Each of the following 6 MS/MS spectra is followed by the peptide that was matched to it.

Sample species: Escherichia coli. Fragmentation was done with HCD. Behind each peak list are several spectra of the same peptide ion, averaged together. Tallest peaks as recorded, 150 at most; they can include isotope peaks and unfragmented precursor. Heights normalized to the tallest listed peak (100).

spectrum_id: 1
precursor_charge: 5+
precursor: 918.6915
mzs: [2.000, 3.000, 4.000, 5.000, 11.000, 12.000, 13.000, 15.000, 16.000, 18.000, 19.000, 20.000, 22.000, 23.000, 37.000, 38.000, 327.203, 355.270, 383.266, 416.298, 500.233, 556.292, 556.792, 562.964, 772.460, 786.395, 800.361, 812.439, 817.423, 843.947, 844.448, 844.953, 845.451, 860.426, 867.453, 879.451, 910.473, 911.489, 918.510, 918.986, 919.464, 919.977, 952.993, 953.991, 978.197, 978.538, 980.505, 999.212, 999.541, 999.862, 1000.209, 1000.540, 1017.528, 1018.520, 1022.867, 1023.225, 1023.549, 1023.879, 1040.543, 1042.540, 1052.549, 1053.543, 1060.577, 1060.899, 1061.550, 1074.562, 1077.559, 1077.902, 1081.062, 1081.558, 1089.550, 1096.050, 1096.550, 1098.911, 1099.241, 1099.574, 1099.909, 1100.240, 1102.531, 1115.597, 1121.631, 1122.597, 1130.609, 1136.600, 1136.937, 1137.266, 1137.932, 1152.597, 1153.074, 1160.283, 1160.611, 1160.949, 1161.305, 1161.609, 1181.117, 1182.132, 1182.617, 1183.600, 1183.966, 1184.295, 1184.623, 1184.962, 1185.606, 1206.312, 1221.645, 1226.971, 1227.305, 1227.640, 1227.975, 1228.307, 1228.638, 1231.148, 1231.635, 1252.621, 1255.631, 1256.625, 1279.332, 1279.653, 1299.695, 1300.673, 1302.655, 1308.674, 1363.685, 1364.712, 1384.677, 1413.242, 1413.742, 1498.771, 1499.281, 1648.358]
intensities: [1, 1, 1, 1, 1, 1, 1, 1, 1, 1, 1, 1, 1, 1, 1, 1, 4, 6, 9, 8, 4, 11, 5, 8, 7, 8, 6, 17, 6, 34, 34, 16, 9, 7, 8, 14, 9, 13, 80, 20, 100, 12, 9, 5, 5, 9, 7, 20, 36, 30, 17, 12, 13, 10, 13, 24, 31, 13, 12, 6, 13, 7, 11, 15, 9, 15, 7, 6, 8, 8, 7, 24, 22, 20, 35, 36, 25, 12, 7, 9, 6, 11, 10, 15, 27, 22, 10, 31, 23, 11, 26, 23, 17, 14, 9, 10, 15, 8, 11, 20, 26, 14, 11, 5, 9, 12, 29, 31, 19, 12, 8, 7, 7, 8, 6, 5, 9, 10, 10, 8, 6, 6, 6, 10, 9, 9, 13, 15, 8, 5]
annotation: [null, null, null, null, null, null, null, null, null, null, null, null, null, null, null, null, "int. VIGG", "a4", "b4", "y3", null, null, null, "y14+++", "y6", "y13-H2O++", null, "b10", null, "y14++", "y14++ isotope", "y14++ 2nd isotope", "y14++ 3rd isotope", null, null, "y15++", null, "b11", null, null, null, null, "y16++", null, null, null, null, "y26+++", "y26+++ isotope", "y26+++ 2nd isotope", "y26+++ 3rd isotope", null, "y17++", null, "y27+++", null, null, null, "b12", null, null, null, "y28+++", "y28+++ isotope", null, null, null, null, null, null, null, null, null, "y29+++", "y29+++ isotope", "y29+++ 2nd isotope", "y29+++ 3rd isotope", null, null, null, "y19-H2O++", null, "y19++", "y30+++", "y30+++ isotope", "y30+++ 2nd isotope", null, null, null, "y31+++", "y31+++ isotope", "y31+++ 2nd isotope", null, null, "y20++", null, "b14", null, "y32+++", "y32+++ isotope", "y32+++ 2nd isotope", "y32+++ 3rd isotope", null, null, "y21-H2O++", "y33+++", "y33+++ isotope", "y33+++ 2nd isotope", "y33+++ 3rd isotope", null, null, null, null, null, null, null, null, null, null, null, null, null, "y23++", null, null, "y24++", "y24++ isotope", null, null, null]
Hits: {"VAVIGGGNSGVEAAIDLAGIVEHVTLLEFAPEM[Oxidation]KADQVLQDKLR": "90%"}
Monoisotopic mass: 4588.4211 Da | From protein: Alkyl hydroperoxide reductase subunit F (ahpF, P35340)

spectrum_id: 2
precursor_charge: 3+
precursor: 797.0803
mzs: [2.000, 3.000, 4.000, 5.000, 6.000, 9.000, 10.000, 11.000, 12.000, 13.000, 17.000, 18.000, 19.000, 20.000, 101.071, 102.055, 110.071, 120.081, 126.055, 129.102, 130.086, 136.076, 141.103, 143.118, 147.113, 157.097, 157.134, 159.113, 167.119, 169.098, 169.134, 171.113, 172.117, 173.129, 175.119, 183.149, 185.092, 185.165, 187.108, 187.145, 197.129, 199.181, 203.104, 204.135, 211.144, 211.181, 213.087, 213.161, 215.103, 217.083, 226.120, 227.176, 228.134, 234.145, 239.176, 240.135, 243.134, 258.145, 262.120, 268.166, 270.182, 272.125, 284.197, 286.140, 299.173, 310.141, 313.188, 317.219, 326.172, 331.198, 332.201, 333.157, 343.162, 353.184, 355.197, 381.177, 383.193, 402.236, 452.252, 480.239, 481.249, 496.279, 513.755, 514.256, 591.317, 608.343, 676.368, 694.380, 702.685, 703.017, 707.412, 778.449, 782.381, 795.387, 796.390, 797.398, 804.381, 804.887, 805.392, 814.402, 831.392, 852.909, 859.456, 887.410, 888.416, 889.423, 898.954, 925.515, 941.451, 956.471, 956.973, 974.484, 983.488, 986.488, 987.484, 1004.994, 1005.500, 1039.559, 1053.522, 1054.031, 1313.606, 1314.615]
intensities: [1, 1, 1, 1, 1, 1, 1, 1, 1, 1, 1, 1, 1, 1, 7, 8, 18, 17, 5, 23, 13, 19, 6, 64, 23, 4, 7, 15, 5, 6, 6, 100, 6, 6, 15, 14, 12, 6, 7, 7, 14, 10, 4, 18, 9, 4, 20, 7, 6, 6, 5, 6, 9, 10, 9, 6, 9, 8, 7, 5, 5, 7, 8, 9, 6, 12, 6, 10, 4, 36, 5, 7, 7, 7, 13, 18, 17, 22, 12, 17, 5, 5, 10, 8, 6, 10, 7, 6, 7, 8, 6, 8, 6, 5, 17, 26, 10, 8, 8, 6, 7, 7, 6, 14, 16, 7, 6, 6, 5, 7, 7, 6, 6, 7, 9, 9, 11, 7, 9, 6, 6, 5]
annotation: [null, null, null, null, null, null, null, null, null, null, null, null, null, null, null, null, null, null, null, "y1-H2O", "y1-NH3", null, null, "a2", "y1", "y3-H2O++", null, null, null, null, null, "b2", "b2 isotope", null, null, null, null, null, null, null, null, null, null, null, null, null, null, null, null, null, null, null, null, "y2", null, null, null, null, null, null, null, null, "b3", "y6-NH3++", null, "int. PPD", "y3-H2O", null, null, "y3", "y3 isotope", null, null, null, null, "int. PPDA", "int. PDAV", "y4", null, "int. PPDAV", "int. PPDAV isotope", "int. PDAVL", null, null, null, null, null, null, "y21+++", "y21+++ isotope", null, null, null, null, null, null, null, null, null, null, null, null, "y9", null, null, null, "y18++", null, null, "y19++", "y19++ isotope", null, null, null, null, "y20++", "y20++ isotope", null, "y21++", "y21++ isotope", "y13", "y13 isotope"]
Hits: {"VALPPDAVLTVTLSDASLADAPSK plus a potassium ion in place of a proton (+37.956 Da), site not determined": "90%"}
From protein: Uncharacterized lipoprotein YbaY (ybaY, P77717)

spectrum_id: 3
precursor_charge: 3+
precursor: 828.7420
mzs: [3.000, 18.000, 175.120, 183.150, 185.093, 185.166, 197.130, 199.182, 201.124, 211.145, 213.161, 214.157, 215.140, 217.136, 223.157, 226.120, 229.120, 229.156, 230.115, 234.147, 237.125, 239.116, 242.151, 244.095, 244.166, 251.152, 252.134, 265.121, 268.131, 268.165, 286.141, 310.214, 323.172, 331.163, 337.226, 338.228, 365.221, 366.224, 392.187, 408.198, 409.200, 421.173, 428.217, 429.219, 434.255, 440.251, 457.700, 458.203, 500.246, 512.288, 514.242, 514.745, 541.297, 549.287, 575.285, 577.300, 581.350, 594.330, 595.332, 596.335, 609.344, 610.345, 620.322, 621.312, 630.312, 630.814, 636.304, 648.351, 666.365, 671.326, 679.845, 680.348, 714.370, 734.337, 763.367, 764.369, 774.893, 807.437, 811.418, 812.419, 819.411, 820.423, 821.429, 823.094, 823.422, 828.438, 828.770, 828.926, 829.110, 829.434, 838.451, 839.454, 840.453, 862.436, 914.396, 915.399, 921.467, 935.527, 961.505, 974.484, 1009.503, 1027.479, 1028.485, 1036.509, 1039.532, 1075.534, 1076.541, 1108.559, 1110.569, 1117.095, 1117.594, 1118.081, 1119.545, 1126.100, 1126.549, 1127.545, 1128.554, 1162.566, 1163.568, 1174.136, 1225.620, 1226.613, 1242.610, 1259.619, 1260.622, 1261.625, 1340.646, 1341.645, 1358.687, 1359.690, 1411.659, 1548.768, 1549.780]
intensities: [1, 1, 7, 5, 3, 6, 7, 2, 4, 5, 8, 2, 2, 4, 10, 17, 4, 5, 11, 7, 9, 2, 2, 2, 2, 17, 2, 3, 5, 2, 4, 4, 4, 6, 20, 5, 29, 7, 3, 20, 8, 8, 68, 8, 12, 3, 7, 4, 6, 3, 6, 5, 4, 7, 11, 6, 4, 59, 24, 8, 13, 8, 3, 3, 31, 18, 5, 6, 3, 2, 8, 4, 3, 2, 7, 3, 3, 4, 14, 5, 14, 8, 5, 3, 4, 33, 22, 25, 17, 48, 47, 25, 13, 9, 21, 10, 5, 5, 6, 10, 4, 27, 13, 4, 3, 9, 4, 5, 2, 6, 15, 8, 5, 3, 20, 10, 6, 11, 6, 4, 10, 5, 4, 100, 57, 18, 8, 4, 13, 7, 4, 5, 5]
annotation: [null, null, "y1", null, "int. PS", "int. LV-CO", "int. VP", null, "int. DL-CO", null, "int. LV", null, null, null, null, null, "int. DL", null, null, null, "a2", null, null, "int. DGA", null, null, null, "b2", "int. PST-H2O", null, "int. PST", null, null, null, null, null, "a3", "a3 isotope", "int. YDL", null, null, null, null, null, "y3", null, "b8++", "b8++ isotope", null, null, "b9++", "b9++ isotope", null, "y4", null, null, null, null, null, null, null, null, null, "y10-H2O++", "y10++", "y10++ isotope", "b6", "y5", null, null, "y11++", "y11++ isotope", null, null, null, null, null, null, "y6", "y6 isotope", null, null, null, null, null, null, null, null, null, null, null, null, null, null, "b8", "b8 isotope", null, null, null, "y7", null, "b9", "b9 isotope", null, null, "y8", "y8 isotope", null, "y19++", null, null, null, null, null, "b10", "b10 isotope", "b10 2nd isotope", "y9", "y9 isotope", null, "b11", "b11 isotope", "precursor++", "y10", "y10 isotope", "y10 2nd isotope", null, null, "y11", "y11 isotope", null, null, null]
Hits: {"TYKDGAYDLVVPSTYYVDKMR": "99%"}
Monoisotopic mass: 2483.2043 Da | From protein: Spermidine/putrescine-binding periplasmic protein (potD, P0AFK9)

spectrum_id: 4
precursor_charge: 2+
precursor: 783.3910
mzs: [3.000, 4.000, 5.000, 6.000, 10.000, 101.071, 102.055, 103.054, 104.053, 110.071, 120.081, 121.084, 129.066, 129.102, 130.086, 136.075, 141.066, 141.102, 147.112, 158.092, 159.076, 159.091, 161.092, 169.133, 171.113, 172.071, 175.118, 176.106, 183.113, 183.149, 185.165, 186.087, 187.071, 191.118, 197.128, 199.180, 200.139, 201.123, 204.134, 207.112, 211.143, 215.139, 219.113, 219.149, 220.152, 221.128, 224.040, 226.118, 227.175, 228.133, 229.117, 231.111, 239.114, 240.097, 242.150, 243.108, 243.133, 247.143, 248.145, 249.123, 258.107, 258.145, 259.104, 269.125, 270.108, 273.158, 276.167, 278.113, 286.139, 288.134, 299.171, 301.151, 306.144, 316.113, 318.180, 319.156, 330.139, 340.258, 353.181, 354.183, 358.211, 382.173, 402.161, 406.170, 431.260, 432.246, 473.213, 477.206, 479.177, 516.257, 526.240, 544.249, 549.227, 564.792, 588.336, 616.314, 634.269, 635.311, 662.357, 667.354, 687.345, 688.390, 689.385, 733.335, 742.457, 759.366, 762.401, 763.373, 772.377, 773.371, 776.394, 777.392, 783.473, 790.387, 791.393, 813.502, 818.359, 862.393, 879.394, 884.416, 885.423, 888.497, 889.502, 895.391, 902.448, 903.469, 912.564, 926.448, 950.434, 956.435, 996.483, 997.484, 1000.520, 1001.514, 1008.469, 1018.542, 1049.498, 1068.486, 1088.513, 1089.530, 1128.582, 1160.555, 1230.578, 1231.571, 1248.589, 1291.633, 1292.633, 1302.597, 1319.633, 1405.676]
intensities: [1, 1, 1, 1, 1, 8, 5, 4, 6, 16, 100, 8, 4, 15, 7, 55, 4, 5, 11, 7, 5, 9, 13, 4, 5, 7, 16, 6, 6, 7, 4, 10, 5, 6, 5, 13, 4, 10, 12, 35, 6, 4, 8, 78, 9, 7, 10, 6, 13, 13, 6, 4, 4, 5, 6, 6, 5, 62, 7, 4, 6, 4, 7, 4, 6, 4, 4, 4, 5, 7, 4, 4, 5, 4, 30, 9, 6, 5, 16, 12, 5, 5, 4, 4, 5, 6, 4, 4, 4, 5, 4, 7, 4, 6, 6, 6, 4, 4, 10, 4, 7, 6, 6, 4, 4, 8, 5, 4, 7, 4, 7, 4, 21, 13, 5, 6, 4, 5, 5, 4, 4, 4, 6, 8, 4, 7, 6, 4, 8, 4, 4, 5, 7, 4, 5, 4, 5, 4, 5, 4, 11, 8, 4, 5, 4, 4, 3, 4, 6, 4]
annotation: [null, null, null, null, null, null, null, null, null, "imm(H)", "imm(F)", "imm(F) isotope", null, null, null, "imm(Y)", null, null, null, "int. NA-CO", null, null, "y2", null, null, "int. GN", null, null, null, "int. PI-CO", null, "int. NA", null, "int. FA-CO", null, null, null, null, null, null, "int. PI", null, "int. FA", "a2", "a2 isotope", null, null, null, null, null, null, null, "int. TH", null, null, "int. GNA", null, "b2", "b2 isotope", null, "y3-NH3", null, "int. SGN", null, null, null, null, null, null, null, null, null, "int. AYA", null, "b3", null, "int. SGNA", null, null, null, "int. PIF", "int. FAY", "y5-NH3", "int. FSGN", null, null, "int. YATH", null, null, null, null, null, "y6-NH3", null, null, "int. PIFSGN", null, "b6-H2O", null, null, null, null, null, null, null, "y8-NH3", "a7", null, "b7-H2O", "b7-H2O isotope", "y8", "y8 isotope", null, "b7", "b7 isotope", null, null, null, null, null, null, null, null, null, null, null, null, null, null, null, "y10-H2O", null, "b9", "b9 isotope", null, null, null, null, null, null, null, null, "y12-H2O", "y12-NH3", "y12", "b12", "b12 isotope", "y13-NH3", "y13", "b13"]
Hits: {"VFAYATHPIFSGNAA": "90%"}
Monoisotopic mass: 1564.7674 Da | From protein: Ribose-phosphate pyrophosphokinase (prs, P0A717)

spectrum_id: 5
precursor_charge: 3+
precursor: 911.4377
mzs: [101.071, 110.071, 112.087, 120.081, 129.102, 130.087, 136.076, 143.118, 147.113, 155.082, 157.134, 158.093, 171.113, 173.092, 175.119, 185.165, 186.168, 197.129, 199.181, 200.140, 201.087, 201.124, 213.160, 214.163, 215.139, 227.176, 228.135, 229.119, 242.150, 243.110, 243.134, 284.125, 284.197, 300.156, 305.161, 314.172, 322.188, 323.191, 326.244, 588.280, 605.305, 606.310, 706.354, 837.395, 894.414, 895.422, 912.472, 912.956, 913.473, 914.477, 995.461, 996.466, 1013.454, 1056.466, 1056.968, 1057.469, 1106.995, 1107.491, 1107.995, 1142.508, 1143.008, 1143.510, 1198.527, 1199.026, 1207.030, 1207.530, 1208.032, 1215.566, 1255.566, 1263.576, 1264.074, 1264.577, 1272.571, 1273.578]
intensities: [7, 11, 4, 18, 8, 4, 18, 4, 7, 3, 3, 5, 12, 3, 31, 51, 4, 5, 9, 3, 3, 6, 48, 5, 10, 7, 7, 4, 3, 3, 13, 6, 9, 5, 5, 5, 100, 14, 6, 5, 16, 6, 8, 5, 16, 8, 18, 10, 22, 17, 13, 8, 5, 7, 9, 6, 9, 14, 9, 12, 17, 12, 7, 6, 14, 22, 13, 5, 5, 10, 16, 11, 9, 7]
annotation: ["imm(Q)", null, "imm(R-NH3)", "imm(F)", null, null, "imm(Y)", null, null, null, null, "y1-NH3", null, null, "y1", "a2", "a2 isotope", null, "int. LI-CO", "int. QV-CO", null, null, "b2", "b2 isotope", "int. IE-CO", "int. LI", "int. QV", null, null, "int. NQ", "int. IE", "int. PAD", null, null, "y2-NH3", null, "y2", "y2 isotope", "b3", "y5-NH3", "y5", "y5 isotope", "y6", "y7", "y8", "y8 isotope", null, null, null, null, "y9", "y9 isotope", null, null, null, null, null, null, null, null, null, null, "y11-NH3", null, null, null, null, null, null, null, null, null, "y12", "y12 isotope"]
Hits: {"VLIESTSNQVNQFGGYTGMTPADFR": "90%"}
Monoisotopic mass: 2731.2912 Da

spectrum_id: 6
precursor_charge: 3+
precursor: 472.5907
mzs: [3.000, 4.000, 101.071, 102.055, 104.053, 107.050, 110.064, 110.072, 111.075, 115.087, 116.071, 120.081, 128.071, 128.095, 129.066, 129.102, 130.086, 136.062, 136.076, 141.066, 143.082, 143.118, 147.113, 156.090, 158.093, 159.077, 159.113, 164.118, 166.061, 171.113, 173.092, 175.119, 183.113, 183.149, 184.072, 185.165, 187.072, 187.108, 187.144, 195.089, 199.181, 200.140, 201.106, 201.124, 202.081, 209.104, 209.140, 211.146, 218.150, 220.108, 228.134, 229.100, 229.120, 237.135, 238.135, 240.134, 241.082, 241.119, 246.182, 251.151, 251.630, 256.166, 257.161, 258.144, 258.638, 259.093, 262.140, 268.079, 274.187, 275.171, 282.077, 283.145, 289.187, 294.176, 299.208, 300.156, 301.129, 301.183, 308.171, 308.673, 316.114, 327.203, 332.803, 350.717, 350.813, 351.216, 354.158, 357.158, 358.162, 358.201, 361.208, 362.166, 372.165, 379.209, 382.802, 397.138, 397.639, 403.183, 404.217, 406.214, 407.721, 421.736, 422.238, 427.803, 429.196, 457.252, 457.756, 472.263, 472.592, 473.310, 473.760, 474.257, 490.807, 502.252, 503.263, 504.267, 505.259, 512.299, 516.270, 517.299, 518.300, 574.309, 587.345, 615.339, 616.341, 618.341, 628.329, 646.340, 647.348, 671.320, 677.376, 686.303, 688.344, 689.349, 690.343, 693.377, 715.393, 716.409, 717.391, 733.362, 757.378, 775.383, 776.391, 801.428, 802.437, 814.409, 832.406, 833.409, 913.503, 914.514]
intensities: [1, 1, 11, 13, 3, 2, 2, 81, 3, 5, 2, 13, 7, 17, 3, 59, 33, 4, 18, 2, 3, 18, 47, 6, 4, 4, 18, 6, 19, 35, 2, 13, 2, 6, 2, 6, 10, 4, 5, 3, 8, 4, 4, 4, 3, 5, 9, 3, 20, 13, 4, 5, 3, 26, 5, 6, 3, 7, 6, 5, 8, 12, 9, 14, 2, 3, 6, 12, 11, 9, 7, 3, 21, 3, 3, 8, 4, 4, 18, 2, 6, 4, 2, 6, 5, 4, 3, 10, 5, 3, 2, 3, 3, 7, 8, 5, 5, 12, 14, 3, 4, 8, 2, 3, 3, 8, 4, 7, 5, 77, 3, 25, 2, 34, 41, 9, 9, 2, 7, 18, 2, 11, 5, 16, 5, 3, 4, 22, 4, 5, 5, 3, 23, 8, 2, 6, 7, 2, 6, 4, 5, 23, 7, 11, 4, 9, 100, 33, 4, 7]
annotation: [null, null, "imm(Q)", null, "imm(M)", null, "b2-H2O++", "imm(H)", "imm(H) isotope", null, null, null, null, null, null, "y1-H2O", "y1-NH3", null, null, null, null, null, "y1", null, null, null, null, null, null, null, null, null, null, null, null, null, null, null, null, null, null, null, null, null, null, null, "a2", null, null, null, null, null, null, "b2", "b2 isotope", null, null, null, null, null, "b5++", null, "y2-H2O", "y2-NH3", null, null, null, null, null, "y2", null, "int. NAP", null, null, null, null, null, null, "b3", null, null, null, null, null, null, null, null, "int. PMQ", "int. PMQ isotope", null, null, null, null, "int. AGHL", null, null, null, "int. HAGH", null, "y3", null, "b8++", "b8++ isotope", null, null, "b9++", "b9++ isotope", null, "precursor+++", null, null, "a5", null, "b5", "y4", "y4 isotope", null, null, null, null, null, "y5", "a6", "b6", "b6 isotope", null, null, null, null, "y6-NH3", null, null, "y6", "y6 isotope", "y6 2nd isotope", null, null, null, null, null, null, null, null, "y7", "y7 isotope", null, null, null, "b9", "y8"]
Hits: {"VHAGHLINAPMQK": "99%"}
Monoisotopic mass: 1414.7503 Da